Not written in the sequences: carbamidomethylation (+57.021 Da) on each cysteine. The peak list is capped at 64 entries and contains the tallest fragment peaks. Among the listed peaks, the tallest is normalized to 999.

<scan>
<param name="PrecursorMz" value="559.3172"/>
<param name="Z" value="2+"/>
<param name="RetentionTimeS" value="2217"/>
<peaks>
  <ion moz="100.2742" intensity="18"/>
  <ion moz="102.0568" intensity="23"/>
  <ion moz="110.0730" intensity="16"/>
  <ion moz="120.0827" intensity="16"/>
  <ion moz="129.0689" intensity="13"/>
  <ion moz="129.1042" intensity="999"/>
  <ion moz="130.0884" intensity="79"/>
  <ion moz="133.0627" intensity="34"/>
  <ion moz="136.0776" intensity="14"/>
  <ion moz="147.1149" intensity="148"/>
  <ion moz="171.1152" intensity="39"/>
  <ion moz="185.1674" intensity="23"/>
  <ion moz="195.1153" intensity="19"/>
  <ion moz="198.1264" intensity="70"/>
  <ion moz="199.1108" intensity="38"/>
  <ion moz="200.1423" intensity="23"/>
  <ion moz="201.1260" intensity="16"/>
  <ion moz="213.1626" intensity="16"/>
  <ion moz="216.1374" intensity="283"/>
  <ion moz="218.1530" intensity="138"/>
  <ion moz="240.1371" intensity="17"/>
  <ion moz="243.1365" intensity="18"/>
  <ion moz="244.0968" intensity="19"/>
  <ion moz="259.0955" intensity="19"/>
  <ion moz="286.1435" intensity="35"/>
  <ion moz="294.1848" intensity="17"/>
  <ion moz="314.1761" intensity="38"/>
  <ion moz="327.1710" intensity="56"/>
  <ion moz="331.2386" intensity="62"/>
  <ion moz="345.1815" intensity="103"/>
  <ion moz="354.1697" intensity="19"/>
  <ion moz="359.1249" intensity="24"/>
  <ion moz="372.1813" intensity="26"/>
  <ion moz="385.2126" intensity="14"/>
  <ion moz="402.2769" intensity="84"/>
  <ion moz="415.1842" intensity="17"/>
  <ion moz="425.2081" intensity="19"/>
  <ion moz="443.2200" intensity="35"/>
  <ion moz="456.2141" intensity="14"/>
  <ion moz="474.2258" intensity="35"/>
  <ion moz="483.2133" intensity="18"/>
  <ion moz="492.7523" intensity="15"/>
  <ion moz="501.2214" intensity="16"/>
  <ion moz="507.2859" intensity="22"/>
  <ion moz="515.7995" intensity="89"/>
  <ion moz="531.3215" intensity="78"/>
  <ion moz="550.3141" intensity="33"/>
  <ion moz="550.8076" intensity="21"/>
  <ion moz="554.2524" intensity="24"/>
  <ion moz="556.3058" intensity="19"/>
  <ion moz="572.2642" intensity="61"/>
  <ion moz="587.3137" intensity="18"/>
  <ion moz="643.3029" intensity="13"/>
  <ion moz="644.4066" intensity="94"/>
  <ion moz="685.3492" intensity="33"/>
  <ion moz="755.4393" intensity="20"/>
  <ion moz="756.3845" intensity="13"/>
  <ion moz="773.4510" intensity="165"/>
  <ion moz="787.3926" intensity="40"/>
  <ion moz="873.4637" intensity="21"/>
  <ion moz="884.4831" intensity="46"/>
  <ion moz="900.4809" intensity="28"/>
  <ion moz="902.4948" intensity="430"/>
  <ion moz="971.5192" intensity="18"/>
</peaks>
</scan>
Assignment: SKEEIEALAK (firm)
Monoisotopic mass: 1116.6027 Da; Precursor mass error: +15.4 ppm; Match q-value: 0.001; Specificity: one end was not made by the enzyme
Ion assignments:
129.1042	y1-H2O
902.4948	y8
216.1374	b2
773.4510	y7
147.1149	y1
218.1530	y2
345.1815	b3
644.4066	y6
515.7995	y9++
402.2769	y4
130.0884	y1-NH3
531.3215	y5
198.1264	b2-H2O
331.2386	y3
327.1710	b3-H2O
884.4831	y8-H2O
787.3926	b7
199.1108	b2-NH3
314.1761	internal-IEA
443.2200	internal-EIEA
474.2258	b4
550.3141	precursor-H2O++
900.4809	b8
372.1813	internal-EEI
200.1423	y2-H2O
102.0568	imm E
507.2859	y9-NH3++
550.8076	precursor-NH3++
755.4393	y7-H2O
354.1697	internal-EEI-H2O
259.0955	internal-EE
587.3137	b5
971.5192	b9
243.1365	internal-EI
201.1260	y2-NH3
456.2141	b4-H2O
385.2126	internal-EALA

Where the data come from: Conditions of this sample: material: bacterial cells; medium: meat simulation medium; time: exponential growth phase. enzyme=trypsin. Mass spectrometer: Q Exactive HF-X. Fragmentation method: HCD.